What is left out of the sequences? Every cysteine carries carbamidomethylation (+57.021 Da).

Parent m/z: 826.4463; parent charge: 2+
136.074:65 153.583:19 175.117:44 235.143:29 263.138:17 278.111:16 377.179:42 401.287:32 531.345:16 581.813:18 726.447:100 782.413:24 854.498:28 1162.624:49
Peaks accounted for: 175.117 (y1), 401.287 (y3), 726.447 (y6), 854.498 (y7), 1162.624 (y10), 581.813 (y10 2+), 263.138 (b2), 377.179 (b3), 235.143 (a2), 278.111 (int YN), 136.074 (imm Y)
Sequence: VYNIGNHQPVELLR
P(correct): 0.99
Calculated monoisotopic mass: 1650.8842 Da | Explained intensity: 88% | Backbone bonds with an ion: 7 of 13

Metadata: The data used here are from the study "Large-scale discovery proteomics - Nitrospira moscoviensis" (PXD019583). Organism of origin: Nitrospira moscoviensis. Recorded for this sample: run type: fraction series; strain: M-1; genome: NZ_CP011801.1; material: cells; medium: NOB mineral salts medium with nitrite; setting: membrane bioreactor, steady state; extract: soluble protein fraction, high pH reversed-phase fractionated; fraction: high pH fraction 6. Proteins were proteolysed with trypsin. Data acquired on Q Exactive.